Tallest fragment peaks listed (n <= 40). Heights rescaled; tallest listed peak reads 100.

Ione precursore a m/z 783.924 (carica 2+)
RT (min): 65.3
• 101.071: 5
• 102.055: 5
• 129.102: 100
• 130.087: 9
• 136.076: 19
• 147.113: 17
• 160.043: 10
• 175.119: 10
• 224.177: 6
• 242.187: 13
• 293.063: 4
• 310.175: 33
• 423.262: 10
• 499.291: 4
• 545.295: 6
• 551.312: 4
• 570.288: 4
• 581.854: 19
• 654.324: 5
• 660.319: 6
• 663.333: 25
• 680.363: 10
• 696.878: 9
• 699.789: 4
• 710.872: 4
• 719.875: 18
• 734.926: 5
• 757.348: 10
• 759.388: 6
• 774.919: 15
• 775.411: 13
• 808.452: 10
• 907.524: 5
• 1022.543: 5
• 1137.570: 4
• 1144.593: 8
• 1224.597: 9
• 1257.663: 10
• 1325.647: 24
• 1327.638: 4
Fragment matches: 147.113 is y1, 310.175 is y2, 423.262 is y3, 551.312 is y4, 680.363 is y5, 808.452 is y6, 907.524 is y7, 1022.543 is y8, 1137.570 is y9, 1224.597 is y10, 1325.647 is y11, 663.333 is y11++, 719.875 is y12++, 242.187 is b2, 545.295 is b5, 660.319 is b6, 759.388 is b7, 1144.593 is b10, 1257.663 is b11, 710.872 is b12++, 129.102 is y1-H2O, 130.087 is y1-NH3, 654.324 is y11-H2O++, 224.177 is b2-H2O, 774.919 is parent-H2O++, 775.411 is parent-NH3++, 101.071 is Imm-Q, 102.055 is Imm-E, 136.076 is Imm-Y
Top hit: KLTSDDVKEQIYK
Certainty: 0.99
PTMs: none
Elemental formula: C69H115N17O24
Cleavages seen: 12 of 12
From protein: Small ribosomal subunit protein uS15 (RPS13, P62277)
Location: 27-39
Taxon: Homo sapiens
Observed mass: 1565.833 Da

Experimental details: organism=Homo sapiens. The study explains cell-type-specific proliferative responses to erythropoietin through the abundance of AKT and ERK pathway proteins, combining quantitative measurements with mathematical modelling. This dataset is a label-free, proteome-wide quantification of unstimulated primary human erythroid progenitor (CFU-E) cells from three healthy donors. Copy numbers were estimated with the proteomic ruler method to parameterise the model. Sample conditions: strain: primary erythroid progenitor (CFU-E) cells; material: whole cell lysate; clinical group: healthy donor; treatment: unstimulated, growth factor deprived; method: label-free LC-MS/MS, Q Exactive. Tandem mass spectra were obtained by HCD.